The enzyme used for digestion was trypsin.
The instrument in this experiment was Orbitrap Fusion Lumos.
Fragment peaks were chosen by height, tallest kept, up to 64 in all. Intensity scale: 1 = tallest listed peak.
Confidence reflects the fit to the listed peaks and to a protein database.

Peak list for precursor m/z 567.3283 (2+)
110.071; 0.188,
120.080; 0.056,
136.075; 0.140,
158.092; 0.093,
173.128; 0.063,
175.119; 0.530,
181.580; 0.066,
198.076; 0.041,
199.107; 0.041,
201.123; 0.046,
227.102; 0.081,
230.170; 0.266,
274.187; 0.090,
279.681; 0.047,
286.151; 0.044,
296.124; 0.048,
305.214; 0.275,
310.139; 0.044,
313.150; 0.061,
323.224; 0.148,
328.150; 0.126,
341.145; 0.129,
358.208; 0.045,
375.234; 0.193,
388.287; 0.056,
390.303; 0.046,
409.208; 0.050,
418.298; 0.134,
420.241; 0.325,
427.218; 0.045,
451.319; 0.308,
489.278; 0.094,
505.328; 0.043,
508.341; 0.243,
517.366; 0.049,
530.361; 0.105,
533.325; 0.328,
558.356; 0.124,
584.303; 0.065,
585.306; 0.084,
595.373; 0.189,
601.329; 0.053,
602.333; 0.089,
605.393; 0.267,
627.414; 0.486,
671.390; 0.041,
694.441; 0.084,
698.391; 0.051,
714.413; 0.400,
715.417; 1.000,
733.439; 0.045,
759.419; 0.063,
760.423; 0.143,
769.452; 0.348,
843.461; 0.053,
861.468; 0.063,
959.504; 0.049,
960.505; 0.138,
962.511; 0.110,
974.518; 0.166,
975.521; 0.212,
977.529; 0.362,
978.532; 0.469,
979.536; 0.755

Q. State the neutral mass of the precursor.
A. 1132.642 Da, where the mass equals 2 times (m/z − 1.00728).

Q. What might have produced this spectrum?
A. [+304.2071]-DLPETVR 95%

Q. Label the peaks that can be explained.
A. y1-NH3 (158.092); y1 (175.119); y2 (274.187); intact tag (305.214); internal-PET-H2O (310.139); internal-PET (328.150); y3-NH3 (358.208); y3 (375.234); b1 (420.241); internal-PETV (427.218); a2 (505.328); b2 (533.325); y5-NH3 (584.303); y5 (601.329); y6 (714.413); b4 (759.419)

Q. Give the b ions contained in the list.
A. b1, b2 and b4.

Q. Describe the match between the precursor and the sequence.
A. The deviation from the calculated m/z of 567.3279 is +0.7 ppm.

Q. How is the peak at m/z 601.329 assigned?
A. For m/z 601.329, the assignment is y5: the last 5 residues (PETVR), charge 1+.